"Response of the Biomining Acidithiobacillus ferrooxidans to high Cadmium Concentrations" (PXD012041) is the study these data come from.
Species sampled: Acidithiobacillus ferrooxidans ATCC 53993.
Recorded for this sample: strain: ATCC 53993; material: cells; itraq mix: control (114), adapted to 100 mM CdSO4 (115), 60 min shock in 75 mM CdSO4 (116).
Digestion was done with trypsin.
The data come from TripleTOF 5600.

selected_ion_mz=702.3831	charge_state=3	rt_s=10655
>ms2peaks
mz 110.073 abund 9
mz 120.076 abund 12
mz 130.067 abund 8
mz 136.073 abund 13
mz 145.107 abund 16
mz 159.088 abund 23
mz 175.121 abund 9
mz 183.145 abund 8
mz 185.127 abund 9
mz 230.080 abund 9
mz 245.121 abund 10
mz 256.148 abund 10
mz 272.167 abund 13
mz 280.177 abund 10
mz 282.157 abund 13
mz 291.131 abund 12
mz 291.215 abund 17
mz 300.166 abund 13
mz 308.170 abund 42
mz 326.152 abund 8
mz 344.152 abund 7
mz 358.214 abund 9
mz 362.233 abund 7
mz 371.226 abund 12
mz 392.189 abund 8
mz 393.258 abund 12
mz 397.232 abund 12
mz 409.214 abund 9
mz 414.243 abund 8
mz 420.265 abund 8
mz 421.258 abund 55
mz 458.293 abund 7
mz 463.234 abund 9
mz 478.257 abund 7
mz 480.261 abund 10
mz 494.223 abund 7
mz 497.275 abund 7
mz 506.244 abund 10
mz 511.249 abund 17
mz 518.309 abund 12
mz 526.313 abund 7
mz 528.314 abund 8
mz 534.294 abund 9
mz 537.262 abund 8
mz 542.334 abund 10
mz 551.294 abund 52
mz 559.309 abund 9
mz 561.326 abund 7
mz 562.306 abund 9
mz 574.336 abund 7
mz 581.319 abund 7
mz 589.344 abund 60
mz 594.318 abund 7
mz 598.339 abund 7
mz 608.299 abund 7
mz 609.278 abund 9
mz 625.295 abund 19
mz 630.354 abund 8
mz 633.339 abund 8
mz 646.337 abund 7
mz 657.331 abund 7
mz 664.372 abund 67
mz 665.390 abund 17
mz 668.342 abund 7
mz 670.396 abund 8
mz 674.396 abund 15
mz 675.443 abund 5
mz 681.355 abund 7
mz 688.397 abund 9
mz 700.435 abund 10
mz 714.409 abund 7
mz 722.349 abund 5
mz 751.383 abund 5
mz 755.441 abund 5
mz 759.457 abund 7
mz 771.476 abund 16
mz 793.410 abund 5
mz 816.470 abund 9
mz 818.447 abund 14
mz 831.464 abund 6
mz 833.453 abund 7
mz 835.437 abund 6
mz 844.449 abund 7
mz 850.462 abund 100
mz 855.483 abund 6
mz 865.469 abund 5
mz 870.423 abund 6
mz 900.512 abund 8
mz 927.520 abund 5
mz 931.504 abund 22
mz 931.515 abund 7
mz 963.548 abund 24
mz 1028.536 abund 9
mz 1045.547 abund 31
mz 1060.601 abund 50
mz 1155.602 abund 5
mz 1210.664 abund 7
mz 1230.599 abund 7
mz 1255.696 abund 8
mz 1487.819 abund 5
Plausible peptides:
1. (itraq4)-YIPALNDNPLWIAAFSR (99%)
Modified residues: an iTRAQ 4-plex tag on the N-terminus
Molecular formula: C97[13C]3H149N24[15N]O25
Calculated monoisotopic mass: 2104.1227 Da
Error: +2.2 ppm
Share of listed intensity explained: 51%
Bonds covered: 14 of 16
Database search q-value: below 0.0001
Species: Acidithiobacillus ferrooxidans
Precursor neutral mass: 2104.127 Da
Fragment annotation: y1 = 175.121, y3 = 409.214, y4 = 480.261, y5 = 551.294, y6 = 664.372, y7 = 850.462, y8 = 963.548, y9 = 1060.601, b1 = 308.170, b2 = 421.258, b3 = 518.309, b4 = 589.344, b6 = 816.470, b7 = 931.504, b8 = 1045.547, b10 = 1255.696, y2-17 = 245.121, y3-17 = 392.189, y4-17 = 463.234, b8-17 = 1028.536, a1 = 280.177, a2 = 393.258, int(ND) = 230.080, int(PALND) = 511.249, int(PALNDN) = 625.295, Imm-Y = 136.073